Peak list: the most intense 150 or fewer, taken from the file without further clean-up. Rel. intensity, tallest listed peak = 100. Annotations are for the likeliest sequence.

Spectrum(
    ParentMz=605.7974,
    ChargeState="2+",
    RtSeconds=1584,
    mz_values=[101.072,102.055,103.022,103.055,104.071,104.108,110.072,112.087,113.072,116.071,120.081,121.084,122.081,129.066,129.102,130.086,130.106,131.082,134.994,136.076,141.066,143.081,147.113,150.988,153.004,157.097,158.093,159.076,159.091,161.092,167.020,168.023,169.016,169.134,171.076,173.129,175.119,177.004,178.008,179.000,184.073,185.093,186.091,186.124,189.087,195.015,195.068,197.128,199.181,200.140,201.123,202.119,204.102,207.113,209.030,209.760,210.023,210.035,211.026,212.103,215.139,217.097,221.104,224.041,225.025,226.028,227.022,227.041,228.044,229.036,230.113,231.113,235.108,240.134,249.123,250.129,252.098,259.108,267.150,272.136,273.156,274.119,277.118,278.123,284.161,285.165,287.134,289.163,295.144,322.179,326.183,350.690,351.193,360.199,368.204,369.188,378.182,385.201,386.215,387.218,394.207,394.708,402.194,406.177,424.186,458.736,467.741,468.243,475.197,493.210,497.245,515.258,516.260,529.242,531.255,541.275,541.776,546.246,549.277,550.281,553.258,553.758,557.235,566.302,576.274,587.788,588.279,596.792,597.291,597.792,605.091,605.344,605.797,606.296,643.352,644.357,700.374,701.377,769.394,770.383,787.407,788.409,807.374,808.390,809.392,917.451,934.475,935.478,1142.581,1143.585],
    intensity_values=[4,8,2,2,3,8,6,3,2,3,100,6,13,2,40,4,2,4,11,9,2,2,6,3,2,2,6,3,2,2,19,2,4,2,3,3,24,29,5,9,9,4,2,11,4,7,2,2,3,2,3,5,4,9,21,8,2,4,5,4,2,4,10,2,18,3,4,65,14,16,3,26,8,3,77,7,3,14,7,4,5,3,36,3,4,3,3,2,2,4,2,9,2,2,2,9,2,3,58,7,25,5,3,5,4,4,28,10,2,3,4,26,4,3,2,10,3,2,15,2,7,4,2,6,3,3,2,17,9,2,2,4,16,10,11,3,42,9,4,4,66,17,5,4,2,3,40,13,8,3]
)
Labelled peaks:
102.055  a1
112.087  immonium R-NH3
120.081  immonium F
121.084  immonium F 13C
158.093  y1-NH3
175.119  y1
186.124  int. GK
207.113  int. FS-CO
212.103  int. PN
217.097  int. FS-H2O
235.108  int. FS
249.123  a2
250.129  a2 13C
259.108  b2-H2O
267.150  int. FF-CO
272.136  y2-NH3
273.156  int. SGK
277.118  b2
278.123  b2 13C
289.163  y2
295.144  int. FF
322.179  y5++
350.690  y6++
351.193  y6++ 13C
368.204  y3-H2O
369.188  y3-NH3
385.201  y7-H2O++
386.215  y3
387.218  y3 13C
394.207  y7++
394.708  y7++ 13C
406.177  b3-H2O
424.186  b3
458.736  y8-H2O++
467.741  y8++
468.243  y8++ 13C
493.210  b4-H2O
497.245  y4-H2O
515.258  y4
516.260  y4 13C
541.275  y9++
541.776  y9++ 13C
596.792  prec-H2O++
597.291  prec-H2O++ 13C
597.792  prec-H2O++ 13C2
605.797  prec++
606.296  prec++ 13C
643.352  y5
644.357  y5 13C
700.374  y6
701.377  y6 13C
769.394  y7-H2O
770.383  y7-NH3
787.407  y7
788.409  y7 13C
807.374  b7-H2O
917.451  y8-NH3
934.475  y8
935.478  y8 13C
Peptide: EFFSGKEPNR (prob. 0.99)
Mods: none
Calculated mass: 1209.5778 Da
Mass error: +2.0 ppm
Explained intensity: 59%
Bonds covered: 9 of 9
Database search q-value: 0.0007
Precursor neutral mass: 1209.580 Da

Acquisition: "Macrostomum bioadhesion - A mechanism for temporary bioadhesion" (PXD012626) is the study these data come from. Sample species: Macrostomum lignano. The sample: strain: DV1. The proteins had been digested by trypsin. Note that the data were acquired on Q Exactive with HCD fragmentation.